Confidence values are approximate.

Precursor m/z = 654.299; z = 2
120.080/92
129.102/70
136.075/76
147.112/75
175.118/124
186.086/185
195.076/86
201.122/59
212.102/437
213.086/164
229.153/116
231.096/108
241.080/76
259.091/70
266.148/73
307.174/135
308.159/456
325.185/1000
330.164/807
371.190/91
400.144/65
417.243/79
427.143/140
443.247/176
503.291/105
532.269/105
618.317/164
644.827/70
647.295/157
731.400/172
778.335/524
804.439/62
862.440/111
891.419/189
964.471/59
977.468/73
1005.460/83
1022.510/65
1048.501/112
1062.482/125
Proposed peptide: GSTGNIMDDIER 0.99
Modifications: none
Molecular formula: C51H86N16O22S
Calculated mass: 1306.5823 Da
Backbone bonds with an ion: 8 of 11
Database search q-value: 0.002
Source protein: T-complex protein 1 subunit theta (LOC116290694, A0A6P8HB09)
Residues: 378-389
Residues the ladder does not order: G1-T3, I10-E11
Marked peaks:
175.12 y1 +R
417.24 y3 +IE
532.27 y4 +D
647.30 y5 +D
778.34 y6 +M
891.42 y7 +I
1005.46 y8 +N
1062.48 y9 +G
400.14 b5-17

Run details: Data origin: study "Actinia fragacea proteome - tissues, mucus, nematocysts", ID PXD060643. Source organism: Actinia fragacea. The sample: extract: SDT buffer protein extract, trypsin digest. Peptides were produced with trypsin as the protease. Mass spectrometer used: Q Exactive HF.